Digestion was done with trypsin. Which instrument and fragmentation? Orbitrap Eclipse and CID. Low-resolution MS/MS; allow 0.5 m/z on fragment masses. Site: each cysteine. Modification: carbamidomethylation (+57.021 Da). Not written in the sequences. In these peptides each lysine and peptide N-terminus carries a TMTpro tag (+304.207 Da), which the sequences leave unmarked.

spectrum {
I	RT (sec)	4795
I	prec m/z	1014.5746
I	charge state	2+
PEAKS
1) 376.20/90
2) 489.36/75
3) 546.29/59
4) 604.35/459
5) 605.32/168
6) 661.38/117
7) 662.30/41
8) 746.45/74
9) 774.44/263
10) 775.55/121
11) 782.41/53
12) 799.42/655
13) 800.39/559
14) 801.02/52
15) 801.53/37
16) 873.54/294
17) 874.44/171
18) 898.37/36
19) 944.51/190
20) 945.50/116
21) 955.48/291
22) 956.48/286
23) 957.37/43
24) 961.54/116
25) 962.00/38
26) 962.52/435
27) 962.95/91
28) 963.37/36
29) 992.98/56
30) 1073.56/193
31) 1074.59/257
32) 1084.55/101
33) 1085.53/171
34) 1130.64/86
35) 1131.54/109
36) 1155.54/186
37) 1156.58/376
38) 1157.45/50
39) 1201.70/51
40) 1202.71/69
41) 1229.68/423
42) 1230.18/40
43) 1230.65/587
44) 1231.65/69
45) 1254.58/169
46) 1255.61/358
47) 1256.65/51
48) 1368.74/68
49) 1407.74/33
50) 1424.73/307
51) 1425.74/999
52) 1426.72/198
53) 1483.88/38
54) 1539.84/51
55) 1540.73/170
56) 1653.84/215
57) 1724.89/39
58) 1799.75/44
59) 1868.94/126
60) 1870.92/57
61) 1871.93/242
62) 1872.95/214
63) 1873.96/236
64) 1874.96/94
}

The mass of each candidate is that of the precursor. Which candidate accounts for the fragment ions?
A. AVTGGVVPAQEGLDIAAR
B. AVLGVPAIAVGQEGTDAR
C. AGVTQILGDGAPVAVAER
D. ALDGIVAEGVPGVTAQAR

D fits best. How many b and y ions does each candidate match? 2 for A, 1 for B, 5 for C and 19 for D.

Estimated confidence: near certain
Peak identities:
- 376.20: b1
- 489.36: b2
- 546.29: y5
- 604.35: b3
- 605.32: b3 iso1
- 661.38: b4
- 662.30: b4 iso1
- 746.45: a5
- 774.44: b5
- 775.55: b5 iso1
- 782.41: y8-NH3
- 799.42: y8
- 873.54: b6
- 874.44: b6 iso1
- 898.37: y9
- 944.51: b7
- 945.50: b7 iso1
- 955.48: y10
- 1073.56: b8
- 1084.55: y11
- 1130.64: b9
- 1155.54: y12
- 1201.70: a10
- 1229.68: b10
- 1254.58: y13
- 1407.74: y15-NH3
- 1424.73: y15
- 1539.84: y16